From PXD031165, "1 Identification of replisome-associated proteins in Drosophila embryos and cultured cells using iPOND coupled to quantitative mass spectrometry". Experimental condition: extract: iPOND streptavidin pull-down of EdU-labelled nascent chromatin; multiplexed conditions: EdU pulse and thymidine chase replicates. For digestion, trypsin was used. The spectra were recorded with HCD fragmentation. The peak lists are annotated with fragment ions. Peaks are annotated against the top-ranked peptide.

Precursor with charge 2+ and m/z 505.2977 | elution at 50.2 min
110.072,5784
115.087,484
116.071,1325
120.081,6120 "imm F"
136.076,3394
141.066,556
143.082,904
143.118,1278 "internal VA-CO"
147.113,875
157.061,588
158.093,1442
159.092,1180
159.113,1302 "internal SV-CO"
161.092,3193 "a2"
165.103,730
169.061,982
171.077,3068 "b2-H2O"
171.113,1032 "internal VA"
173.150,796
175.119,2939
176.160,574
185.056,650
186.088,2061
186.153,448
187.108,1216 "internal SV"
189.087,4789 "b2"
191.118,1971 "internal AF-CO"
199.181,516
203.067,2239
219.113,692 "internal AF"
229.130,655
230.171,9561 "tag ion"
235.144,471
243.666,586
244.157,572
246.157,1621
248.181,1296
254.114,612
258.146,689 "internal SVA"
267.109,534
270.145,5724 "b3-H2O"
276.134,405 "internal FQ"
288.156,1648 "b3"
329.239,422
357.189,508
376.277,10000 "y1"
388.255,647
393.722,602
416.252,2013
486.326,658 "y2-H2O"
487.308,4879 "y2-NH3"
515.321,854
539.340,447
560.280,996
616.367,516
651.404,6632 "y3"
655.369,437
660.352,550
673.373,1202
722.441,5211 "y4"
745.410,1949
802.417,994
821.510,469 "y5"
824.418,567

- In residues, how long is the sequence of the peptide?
  7 residues long.

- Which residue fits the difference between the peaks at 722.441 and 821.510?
  The residue mass of valine (V) is 99.068, which matches the gap of 99.069.

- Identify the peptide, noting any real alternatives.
  1. TSVAFQK[TMT6plex] [90%]